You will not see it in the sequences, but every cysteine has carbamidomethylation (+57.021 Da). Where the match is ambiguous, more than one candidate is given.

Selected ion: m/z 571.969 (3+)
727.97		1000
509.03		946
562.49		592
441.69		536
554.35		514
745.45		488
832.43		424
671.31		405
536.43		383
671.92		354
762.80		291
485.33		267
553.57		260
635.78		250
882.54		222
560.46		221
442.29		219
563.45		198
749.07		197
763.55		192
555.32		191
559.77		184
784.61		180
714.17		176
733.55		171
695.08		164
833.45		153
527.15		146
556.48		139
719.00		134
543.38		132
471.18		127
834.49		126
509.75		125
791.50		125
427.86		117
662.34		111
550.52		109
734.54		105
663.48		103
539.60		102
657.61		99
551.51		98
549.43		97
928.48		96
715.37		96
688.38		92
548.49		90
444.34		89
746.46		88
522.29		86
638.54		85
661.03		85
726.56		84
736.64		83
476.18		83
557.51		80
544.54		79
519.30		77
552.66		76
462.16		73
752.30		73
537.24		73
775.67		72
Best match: FREAAASVHGDEALIK - 0.99
Molecular formula: C75H120N22O24
Calculated monoisotopic mass: 1712.8846 Da
Bond coverage: 7 of 15
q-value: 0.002
Species: Staphylococcus aureus
Measured neutral mass: 1712.885 Da
Peak labels: y8 2+ at 441.69 | y4 at 444.34 | b9 2+ at 485.33 | b11-H2O 2+ at 562.49 | b12 2+ at 635.78 | b13 2+ at 671.31 | y6 at 688.38 | b14 2+ at 727.97 | b7 at 733.55 | b7 isotope at 734.54 | y7 at 745.45 | y7 isotope at 746.46 | b8 at 832.43 | b8 isotope at 833.45 | y8 at 882.54

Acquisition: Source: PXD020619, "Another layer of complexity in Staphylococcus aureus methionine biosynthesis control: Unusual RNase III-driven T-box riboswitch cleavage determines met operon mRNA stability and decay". Origin (species): Staphylococcus aureus subsp. aureus str. Newman. Experimental condition: strain: Newman; material: cells; medium: chemically defined medium without methionine; treatment: methionine addition after methionine deprivation; dose: 10 mM methionine; time: 60 min after methionine addition; method: Orbitrap Elite, label-free. The proteins were cleaved with trypsin. How were the ions fragmented? By CID. Fragment tolerance: 0.5 m/z.